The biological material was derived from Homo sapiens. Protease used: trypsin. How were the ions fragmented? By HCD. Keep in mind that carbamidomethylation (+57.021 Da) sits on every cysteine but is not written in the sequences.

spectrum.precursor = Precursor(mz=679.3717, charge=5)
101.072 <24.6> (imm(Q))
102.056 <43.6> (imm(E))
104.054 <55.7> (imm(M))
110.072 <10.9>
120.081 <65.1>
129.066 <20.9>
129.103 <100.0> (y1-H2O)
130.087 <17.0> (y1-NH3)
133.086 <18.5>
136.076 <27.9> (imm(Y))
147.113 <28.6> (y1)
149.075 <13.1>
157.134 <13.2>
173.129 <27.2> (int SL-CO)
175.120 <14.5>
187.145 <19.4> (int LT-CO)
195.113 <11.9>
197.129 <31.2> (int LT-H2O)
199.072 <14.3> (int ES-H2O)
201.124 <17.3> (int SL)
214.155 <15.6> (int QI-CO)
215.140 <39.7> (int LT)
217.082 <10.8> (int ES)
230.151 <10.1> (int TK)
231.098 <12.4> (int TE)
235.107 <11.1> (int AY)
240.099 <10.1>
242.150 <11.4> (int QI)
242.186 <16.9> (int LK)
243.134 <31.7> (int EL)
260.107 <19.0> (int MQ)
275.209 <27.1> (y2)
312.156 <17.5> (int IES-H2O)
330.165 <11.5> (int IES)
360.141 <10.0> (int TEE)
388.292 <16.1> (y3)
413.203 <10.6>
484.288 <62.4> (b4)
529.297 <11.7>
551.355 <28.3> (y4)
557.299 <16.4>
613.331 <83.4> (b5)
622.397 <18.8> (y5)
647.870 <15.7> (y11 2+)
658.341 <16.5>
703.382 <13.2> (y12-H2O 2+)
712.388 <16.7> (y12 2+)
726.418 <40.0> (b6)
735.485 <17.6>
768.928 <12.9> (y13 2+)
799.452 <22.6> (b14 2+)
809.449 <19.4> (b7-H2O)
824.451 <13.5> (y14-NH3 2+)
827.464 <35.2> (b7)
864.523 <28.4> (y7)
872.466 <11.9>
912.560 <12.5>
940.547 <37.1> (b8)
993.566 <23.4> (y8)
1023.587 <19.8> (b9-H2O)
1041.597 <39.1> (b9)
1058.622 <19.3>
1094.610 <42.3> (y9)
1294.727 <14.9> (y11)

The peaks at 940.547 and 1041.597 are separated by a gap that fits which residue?
Spacing 101.050 -> threonine (T), residue mass 101.048.

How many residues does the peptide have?
It has 29 residues.

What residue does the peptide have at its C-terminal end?
The residue is lysine (K).

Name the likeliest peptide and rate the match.
1) RVLDELTLTKADLEMQIESLTEELAYLKK (0.99)